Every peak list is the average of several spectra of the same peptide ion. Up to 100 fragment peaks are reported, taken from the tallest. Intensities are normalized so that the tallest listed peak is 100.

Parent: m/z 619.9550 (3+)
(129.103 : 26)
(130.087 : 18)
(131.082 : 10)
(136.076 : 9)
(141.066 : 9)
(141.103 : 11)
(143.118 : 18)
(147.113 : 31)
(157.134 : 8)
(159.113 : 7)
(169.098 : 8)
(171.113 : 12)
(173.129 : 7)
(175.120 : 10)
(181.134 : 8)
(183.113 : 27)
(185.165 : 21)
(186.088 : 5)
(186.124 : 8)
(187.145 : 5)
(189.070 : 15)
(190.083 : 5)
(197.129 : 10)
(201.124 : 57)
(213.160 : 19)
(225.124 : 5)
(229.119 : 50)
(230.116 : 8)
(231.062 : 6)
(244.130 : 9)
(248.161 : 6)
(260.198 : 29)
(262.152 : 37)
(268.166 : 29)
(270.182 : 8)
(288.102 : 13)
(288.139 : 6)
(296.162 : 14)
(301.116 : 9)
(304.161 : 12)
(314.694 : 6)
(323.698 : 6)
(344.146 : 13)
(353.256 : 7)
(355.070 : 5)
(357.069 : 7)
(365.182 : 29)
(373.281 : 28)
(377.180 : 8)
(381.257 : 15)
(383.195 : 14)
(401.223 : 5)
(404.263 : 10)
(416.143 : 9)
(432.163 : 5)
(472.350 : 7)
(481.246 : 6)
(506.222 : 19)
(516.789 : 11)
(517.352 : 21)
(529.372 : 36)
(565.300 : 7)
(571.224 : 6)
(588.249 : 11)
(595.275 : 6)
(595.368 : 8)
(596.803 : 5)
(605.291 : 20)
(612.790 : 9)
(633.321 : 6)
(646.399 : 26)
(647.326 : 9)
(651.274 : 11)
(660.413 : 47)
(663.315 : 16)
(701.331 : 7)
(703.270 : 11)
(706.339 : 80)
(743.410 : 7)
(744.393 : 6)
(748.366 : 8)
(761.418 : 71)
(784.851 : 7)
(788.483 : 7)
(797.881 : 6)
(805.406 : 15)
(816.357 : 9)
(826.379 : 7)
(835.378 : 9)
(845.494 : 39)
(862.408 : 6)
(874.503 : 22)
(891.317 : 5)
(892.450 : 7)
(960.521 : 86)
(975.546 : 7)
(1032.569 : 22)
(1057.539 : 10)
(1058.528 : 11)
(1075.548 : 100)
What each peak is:
- 147.113: y1
- 248.161: y2
- 404.263: y3
- 517.352: y4
- 323.698: y5 2+
- 761.418: y6
- 874.503: y7
- 975.546: y8
- 1032.569: y9
- 516.789: y9 2+
- 596.803: y10 2+
- 129.103: y1-H2O
- 130.087: y1-NH3
- 314.694: y5-H2O 2+
- 743.410: y6-H2O
- 744.393: y6-NH3
Candidates, best first:
1) SCM[Oxidation]GLTGC[Carbamidomethyl]GTIDELRTK | 0.99
Mods: oxidation on M3 and carbamidomethylation on C8 | Calculated monoisotopic mass: 1856.8431 Da | Explained intensity: 17% | Bonds covered: 10 of 16 | Species: Escherichia coli | Residues the ladder does not order: S1-G7

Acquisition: Source species: Escherichia coli. Fragmented by HCD.